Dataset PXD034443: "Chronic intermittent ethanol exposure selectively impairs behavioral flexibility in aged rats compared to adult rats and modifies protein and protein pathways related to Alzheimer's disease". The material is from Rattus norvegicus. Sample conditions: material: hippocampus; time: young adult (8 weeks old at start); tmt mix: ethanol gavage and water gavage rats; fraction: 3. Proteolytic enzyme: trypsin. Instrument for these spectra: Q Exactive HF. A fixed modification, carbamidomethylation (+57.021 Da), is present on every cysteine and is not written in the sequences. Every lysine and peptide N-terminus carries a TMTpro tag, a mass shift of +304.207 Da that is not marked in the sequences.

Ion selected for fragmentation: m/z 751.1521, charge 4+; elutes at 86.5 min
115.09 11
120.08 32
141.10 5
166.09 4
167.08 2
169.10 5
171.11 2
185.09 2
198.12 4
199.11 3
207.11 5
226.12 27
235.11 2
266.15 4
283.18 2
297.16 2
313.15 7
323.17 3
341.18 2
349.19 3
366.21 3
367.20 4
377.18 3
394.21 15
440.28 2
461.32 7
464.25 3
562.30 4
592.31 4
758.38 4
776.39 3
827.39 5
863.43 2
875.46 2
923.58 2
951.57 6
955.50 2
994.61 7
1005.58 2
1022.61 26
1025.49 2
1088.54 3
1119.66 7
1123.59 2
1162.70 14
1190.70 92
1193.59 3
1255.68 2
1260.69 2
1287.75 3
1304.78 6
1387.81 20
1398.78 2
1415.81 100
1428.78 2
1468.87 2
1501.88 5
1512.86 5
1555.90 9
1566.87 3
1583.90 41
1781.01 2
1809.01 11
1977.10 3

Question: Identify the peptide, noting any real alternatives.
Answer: RPPPAQAPAPQPAPQPAPTPSVGSSFF
Certainty: 0.99

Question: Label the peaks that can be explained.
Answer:
y1	166.09
y2	313.15
y8	827.39
y10	1025.49
y12	1193.59
b1	461.32
b6	951.57
b7	1022.61
b8	1119.66
b9	1190.70
b10	1287.75
b11	1415.81
b12	1512.86
b13	1583.90
b15	1809.01
b17	1977.10
b7-NH3	1005.58
b11-NH3	1398.78
b13-NH3	1566.87
a6	923.58
a7	994.61
a9	1162.70
a11	1387.81
a13	1555.90
a15	1781.01
int(PA-CO)	141.10
int(PS-H2O)	167.08
int(PA)	169.10
int(PT-CO)	171.11
int(PS)	185.09
int(PQ-CO)	198.12
int(PT)	199.11
int(SF-CO)	207.11
int(PQ)	226.12
int(SF)	235.11
int(PPA)	266.15
int(PAQ)	297.16
int(PQP)	323.17
int(PSVG)	341.18
int(PAPT)	367.20
int(PPAQ)	394.21
int(PAPTP)	464.25
int(PPPAQA)	562.30
int(PQPAPT)	592.31
imm(F)	120.08

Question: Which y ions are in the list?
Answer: y1, y2, y8, y10 and y12.

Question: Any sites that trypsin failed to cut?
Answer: No missed cleavages.

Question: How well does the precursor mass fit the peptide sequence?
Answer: +0.4 ppm, based on a calculated m/z of 751.1518.

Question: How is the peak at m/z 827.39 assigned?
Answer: m/z 827.39 represents y8, namely the last 8 residues (PSVGSSFF), charge 1+.